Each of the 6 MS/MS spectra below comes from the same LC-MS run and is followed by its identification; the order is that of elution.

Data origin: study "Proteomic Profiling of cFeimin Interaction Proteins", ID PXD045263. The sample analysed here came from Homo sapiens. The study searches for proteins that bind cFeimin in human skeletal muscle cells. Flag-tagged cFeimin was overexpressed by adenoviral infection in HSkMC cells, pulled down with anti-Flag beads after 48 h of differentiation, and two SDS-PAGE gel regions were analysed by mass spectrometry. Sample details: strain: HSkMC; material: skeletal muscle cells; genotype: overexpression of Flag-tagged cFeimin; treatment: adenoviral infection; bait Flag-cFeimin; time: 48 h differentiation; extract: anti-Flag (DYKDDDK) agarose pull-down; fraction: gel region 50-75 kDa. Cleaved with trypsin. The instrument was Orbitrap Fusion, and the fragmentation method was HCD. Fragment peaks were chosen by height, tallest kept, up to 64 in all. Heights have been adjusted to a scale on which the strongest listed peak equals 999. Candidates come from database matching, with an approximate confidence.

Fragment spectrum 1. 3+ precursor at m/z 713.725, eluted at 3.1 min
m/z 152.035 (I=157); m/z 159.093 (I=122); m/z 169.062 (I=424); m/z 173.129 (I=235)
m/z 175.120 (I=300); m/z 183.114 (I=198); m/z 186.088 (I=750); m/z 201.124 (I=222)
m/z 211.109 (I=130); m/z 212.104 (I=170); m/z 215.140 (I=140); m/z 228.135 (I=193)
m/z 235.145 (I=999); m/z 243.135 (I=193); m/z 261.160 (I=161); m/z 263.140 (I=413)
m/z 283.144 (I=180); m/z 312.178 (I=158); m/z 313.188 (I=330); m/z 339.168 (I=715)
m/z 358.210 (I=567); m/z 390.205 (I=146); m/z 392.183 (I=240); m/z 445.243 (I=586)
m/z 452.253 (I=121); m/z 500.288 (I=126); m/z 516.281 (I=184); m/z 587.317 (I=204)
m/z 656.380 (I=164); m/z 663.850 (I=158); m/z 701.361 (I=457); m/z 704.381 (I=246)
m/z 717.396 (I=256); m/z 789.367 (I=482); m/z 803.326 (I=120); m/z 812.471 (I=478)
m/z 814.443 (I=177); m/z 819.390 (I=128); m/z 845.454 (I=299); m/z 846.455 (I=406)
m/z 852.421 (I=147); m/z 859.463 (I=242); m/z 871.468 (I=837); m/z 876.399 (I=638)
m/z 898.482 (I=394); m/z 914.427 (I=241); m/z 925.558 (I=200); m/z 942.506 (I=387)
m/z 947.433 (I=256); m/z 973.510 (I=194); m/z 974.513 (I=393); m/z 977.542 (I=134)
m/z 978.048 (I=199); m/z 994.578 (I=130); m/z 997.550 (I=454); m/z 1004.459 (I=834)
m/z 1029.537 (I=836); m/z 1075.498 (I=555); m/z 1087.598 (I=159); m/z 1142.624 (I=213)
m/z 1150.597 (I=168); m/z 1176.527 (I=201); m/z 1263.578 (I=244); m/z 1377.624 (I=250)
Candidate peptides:
1) GQPSKPFVGVLSAGINAASPNK | 99%
Matched intensity: 39%
Taxon: Escherichia coli
Fragment annotation: 169.062 is b2-NH3, 186.088 is b2, 261.160 is y2, 283.144 is b3, 313.188 is internal PSK, 358.210 is y3, 445.243 is y4, 500.288 is internal PFVGV, 516.281 is y5, 587.317 is y6, 656.380 is internal PSKPFV, 701.361 is y7, 814.443 is y8, 871.468 is y9, 898.482 is b9, 942.506 is y10, 977.542 is y20++, 978.048 is y20++ M+1, 997.550 is b10, 1029.537 is y11, 1142.624 is y12
Likely co-fragmented peptide: YVELFLNSTAGASGGAYEHR, 3+, precursor 714.68. Ions: 175.120 is y1, 263.140 is b2, 312.178 is y2, 392.183 is b3, 789.367 is y7, 876.399 is y8, 947.433 is y9, 1004.459 is y10, 1075.498 is y11, 1263.578 is y13, 1377.624 is y14

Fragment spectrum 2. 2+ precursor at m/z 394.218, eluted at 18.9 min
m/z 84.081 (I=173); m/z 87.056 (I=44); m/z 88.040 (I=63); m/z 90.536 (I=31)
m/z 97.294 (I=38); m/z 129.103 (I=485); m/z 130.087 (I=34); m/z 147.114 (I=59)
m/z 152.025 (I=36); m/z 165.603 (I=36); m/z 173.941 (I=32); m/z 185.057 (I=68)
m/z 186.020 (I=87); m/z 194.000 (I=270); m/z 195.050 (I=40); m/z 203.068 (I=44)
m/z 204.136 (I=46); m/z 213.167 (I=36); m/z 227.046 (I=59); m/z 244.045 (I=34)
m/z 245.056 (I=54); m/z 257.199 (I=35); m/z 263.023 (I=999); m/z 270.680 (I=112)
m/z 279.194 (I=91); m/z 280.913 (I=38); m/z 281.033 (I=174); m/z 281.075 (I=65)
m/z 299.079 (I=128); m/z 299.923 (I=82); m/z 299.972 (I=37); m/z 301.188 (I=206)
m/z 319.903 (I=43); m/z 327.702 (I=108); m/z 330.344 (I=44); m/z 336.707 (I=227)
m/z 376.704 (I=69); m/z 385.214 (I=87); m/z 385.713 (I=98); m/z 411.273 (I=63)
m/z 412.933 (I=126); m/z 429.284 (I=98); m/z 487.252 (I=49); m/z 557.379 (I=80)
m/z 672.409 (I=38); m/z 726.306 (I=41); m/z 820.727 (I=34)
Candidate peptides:
1) DDKKPGK | 99%
Matched intensity: 42%
Fragment annotation: 84.081 is imm. K-NH3, 88.040 is a1, 129.103 is y1-H2O, 130.087 is y1-NH3, 147.114 is y1, 203.068 is a2, 204.136 is y2, 270.680 is y5-NH3++, 279.194 is y5++, 301.188 is y3, 327.702 is y6-H2O++, 336.707 is y6++, 385.214 is precursor-H2O++, 411.273 is y4-H2O, 429.284 is y4, 487.252 is b4, 557.379 is y5, 672.409 is y6

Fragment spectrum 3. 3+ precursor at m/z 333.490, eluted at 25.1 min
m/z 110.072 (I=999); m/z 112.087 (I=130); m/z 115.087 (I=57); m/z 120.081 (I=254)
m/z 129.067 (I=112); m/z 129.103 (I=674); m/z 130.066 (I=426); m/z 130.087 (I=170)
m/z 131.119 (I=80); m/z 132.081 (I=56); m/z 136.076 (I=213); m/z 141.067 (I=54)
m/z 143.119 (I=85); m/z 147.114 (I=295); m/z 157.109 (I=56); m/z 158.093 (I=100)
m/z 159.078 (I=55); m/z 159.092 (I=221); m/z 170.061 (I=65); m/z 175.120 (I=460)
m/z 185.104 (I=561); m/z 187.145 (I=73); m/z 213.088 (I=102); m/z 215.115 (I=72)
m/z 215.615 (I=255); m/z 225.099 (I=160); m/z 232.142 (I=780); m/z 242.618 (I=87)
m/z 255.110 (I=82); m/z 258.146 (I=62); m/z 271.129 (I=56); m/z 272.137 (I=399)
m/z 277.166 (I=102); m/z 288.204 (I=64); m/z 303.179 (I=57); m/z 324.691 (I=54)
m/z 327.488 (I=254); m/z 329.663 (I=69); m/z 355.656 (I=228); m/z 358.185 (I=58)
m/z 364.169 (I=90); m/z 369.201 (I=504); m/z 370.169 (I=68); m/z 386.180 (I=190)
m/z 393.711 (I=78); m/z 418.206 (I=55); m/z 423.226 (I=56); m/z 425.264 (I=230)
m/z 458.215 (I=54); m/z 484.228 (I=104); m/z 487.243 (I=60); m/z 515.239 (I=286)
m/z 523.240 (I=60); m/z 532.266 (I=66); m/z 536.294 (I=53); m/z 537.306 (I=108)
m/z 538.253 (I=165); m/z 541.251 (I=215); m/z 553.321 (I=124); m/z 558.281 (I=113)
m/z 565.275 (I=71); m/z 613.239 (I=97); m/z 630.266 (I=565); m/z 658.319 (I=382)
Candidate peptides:
1) RDWGDHGR | 99%
Matched intensity: 55%
Taxon: Homo sapiens
Fragment annotation: 110.072 is imm. H, 112.087 is imm. R-NH3, 157.109 is y1-H2O, 158.093 is y1-NH3, 159.092 is imm. W, 175.120 is y1, 185.104 is y3++, 215.115 is y2-NH3, 232.142 is y2, 242.618 is y4++, 255.110 is b2-NH3, 271.129 is y5++, 272.137 is b2, 327.488 is precursor-H2O+++, 355.656 is y6-NH3++, 364.169 is y6++, 369.201 is y3, 458.215 is b3, 484.228 is y4, 487.243 is a4, 515.239 is b4, 523.240 is y5-H2O, 541.251 is y5, 613.239 is b5-NH3, 630.266 is b5

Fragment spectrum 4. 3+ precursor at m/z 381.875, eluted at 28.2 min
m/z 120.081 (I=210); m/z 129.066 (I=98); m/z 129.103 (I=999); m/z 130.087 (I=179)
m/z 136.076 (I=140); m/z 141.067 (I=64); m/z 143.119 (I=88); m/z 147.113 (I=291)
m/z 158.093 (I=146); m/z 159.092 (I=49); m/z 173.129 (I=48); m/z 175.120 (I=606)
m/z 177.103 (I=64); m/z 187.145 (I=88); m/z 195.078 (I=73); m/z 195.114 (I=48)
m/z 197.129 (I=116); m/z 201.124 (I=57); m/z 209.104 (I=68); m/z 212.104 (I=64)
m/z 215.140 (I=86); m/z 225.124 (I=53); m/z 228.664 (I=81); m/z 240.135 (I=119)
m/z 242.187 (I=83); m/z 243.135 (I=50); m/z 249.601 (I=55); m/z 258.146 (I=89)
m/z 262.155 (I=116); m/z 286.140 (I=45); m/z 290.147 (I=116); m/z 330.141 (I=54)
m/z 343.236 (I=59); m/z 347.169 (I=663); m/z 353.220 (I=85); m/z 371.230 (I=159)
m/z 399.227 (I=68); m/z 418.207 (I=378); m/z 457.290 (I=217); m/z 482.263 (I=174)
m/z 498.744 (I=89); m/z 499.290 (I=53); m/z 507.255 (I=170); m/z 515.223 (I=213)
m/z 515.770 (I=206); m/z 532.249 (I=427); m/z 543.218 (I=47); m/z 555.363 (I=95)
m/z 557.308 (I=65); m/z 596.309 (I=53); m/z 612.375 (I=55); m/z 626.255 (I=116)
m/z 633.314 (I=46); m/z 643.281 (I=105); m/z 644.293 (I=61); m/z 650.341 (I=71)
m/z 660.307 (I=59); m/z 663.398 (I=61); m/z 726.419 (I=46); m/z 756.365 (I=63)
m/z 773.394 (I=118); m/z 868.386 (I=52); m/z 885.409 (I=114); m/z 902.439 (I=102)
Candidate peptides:
1) IKELQNAGDR | 99%
Matched intensity: 53%
Taxon: Homo sapiens
Fragment annotation: 129.066 is internal AG, 158.093 is y1-NH3, 175.120 is y1, 215.140 is internal EL-CO, 225.124 is internal EL-H2O, 240.135 is internal KE-H2O, 242.187 is b2, 243.135 is internal EL, 258.146 is internal KE, 290.147 is y2, 330.141 is y3-NH3, 343.236 is a3, 347.169 is y3, 353.220 is b3-H2O, 371.230 is b3, 399.227 is b7++, 418.207 is y4, 499.290 is internal KELQ, 507.255 is y9-NH3++, 515.223 is y5-NH3, 515.770 is y9++, 532.249 is y5, 612.375 is b5, 643.281 is y6-NH3, 660.307 is y6, 726.419 is b6, 756.365 is y7-NH3, 773.394 is y7, 885.409 is y8-NH3, 902.439 is y8

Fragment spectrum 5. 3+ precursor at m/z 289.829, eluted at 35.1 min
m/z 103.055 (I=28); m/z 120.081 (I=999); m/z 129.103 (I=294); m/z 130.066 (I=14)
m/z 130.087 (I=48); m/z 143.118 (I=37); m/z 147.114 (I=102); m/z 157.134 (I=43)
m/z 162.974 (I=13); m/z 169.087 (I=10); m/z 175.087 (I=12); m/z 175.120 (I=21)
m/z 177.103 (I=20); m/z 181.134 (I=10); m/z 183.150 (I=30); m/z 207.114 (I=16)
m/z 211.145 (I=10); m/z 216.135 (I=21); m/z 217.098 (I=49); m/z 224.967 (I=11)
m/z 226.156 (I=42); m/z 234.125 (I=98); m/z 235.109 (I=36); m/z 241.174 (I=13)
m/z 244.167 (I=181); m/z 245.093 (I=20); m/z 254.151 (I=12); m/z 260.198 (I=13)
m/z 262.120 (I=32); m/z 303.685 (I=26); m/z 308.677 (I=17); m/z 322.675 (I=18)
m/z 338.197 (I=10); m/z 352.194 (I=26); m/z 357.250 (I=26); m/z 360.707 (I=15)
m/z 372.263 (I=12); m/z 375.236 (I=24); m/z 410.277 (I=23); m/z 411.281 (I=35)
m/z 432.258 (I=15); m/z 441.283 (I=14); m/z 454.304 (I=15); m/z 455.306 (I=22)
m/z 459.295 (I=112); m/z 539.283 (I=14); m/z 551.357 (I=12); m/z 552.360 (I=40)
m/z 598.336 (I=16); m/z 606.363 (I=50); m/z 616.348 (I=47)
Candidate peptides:
1) FNFSKPK | 99%
Matched intensity: 78%
Taxon: Homo sapiens
Fragment annotation: 120.081 is imm. F, 129.103 is y1-H2O, 130.087 is y1-NH3, 147.114 is y1, 207.114 is internal FS-CO, 216.135 is internal SK, 217.098 is internal FS-H2O, 226.156 is y2-H2O, 234.125 is a2, 235.109 is internal FS, 244.167 is y2, 245.093 is b2-NH3, 262.120 is b2, 303.685 is y5++, 352.194 is y6-NH3++, 360.707 is y6++, 372.263 is y3, 441.283 is y4-H2O, 459.295 is y4, 606.363 is y5
Likely co-fragmented peptide: ALKPPPIK, 3+, precursor 288.53. Ions: 260.198 is y2, 357.250 is y3, 410.277 is b4, 454.304 is y4, 551.357 is y5

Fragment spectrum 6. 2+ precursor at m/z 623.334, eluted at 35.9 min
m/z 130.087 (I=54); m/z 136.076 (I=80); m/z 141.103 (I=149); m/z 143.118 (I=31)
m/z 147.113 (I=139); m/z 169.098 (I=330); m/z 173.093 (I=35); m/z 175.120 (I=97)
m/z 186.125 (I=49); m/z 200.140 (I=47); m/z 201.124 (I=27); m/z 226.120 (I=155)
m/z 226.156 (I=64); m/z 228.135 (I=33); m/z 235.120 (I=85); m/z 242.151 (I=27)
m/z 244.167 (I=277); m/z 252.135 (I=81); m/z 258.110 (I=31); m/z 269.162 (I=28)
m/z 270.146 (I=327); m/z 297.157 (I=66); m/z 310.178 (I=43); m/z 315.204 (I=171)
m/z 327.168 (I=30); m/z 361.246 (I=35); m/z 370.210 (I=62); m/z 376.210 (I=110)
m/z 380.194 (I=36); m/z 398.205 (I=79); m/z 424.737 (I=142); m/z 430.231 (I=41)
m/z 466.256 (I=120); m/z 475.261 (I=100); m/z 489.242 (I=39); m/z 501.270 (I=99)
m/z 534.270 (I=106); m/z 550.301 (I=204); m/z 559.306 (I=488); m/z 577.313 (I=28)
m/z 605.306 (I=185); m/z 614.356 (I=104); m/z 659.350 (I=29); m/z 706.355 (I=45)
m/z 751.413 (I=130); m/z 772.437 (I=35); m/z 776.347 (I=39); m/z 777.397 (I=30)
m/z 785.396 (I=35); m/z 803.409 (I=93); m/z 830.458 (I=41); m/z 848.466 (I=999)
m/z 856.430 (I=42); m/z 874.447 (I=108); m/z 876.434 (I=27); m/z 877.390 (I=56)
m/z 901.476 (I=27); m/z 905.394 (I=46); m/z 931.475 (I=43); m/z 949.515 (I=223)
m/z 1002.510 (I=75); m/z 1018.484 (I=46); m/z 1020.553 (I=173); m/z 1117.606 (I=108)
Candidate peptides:
1) GAPATPHLADAPK | 99%
Matched intensity: 82%
Taxon: Homo sapiens
Fragment annotation: 130.087 is y1-NH3, 141.103 is internal AP-CO, 147.113 is y1, 169.098 is internal AP, 173.093 is internal AT, 226.120 is b3, 226.156 is y2-H2O, 235.120 is internal PH, 244.167 is y2, 252.135 is internal PAT-H2O, 258.110 is internal ADA, 269.162 is a4, 270.146 is internal PAT, 297.157 is b4, 315.204 is y3, 370.210 is a5, 376.210 is y7++, 380.194 is b5-H2O, 398.205 is b5, 424.737 is y8++, 430.231 is y4, 466.256 is y9-H2O++, 475.261 is y9++, 501.270 is y5, 534.270 is internal PHLAD, 550.301 is y11-H2O++, 559.306 is y11++, 605.306 is internal PHLADA, 614.356 is y6, 751.413 is y7, 830.458 is y8-H2O, 848.466 is y8, 931.475 is b10, 949.515 is y9, 1002.510 is b11, 1020.553 is y10, 1117.606 is y11